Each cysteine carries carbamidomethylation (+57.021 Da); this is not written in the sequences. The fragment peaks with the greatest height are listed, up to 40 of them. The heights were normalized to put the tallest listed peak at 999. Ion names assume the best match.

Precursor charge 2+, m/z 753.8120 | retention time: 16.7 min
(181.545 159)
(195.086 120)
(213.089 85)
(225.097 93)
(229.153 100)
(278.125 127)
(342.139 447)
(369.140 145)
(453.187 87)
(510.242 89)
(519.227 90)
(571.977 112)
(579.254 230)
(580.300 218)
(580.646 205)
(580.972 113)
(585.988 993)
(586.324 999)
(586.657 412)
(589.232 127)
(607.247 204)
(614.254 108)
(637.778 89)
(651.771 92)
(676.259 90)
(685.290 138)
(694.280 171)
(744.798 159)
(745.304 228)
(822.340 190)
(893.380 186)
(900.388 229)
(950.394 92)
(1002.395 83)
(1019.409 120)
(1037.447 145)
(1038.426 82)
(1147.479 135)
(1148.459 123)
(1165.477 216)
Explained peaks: 342.139 [y3 +HGE]; 614.254 [y6 +GSQ]; 685.290 [y7 +A]; 900.388 [y9 +SQ]; 369.140 [b3 +(pyro)-QEQ]; 607.247 [b5 +TH]; 694.280 [b6 +S]; 822.340 [b7 +Q]; 893.380 [b8 +A]; 950.394 [b9 +G]; 1037.447 [b10 +S]; 519.227 [b10^2]; 1165.477 [b11 +Q]; 651.771 [b12^2 +H]; 589.232 [b5-H2O]; 676.259 [b6-H2O]; 1019.409 [b10-H2O]; 1147.479 [b11-H2O]; 1148.459 [b11-NH3]; 213.089 [a2]; 579.254 [a5]; 744.798 [precursor-H2O^2]; 745.304 [precursor-NH3^2]; 195.086 [int(HG)]; 225.097 [int(HS)]
Interpretation: (pyro)-QEQTHSQAGSQHGE
P(correct): 99%
PTMs: cyclisation to pyroglutamate on the N-terminus; Elemental formula: C59H87N21O26; Monoisotopic mass: 1505.6131 Da; Precursor error: -2.4 ppm; Backbone bonds with an ion: 9 of 13; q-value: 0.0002; Protein's organism: Homo sapiens; Precursor neutral mass: 1505.609 Da

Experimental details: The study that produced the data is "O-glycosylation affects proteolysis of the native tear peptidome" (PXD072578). The sample was prepared from Homo sapiens. Endogenous (native) tear fluid peptides were profiled to characterise circulating O-glycopeptides and how O-glycan proximity affects proteolytic cleavage. Tear fluid from two individual donors and one pooled sample was analysed label-free without enzymatic digestion. Digestion: none; peptides measured without protease treatment. Mass spectrometer: Orbitrap Eclipse. Fragmentation method: HCD.